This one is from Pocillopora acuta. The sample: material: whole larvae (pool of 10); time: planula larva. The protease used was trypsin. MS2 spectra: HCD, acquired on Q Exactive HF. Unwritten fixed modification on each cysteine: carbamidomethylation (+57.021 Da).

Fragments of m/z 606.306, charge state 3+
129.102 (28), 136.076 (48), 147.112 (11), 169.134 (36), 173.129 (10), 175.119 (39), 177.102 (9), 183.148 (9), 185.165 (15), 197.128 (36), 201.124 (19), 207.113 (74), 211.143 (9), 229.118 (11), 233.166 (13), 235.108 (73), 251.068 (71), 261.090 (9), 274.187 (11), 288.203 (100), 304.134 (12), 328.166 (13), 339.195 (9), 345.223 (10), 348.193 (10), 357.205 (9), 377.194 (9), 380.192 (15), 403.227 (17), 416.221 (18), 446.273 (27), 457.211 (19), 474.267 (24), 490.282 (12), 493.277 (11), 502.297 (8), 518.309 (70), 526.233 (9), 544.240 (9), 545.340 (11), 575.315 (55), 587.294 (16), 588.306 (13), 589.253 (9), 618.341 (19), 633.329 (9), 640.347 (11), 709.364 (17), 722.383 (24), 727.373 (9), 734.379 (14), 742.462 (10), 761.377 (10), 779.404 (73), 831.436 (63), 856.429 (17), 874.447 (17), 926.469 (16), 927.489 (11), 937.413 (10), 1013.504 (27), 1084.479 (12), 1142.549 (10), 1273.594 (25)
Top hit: AYLPVMESFGFTADLR
Probability correct: 99%
Modified residues: none
Explained intensity: 53%
Bonds covered: 13 of 15
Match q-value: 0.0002
Observed mass: 1815.896 Da
Interpreted peaks: {"imm(Y)": 136.076, "int. PV-CO": 169.134, "y1": 175.119, "int. LP-CO": 183.148, "int. PV": 197.128, "int. DL-CO": 201.124, "a2": 207.113, "int. LP": 211.143, "int. DL": 229.118, "b2": 235.108, "int. ME": 261.090, "y2": 288.203, "b3": 348.193, "y3": 403.227, "int. PVME": 457.211, "y4": 474.267, "int. PVMES": 544.240, "y5": 575.315, "y6": 722.383, "y7": 779.404, "y8": 926.469, "y9": 1013.504, "y10": 1142.549, "y11": 1273.594}